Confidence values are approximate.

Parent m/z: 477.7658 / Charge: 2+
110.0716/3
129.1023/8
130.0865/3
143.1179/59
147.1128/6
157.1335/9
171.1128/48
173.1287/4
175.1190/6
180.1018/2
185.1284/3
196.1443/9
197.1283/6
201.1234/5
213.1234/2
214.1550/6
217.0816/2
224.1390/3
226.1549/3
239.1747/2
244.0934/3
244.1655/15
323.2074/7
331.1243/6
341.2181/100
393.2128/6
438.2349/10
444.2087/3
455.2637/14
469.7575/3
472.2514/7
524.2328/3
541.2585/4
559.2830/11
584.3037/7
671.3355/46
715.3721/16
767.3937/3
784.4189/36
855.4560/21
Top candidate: VALSENPPK (prob. 99%)
Calculated mass: 953.5182 Da; Mass error: -1.2 ppm; Share of listed intensity explained: 83%; Bond coverage: 8 of 8; Measured neutral mass: 953.517 Da
Assignments: 147.11 -> y1, 244.17 -> y2, 341.22 -> y3, 455.26 -> y4, 584.30 -> y5, 671.34 -> y6, 784.42 -> y7, 855.46 -> y8, 171.11 -> b2, 129.10 -> y1-H2O, 130.09 -> y1-NH3, 226.15 -> y2-H2O, 323.21 -> y3-H2O, 438.23 -> y4-NH3, 767.39 -> y7-NH3, 143.12 -> a2, 157.13 -> AL-CO internal, 173.13 -> LS-CO internal, 185.13 -> AL internal, 201.12 -> LS internal, 217.08 -> SE internal, 244.09 -> EN internal, 331.12 -> SEN internal, 444.21 -> LSEN internal

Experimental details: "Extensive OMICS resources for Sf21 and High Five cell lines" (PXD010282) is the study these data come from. Organisms in this study: Spodoptera frugiperda and Trichoplusia ni. Proteins were proteolysed with trypsin. Where isotope peaks gave a fragment's charge, it was converted to its singly charged m/z.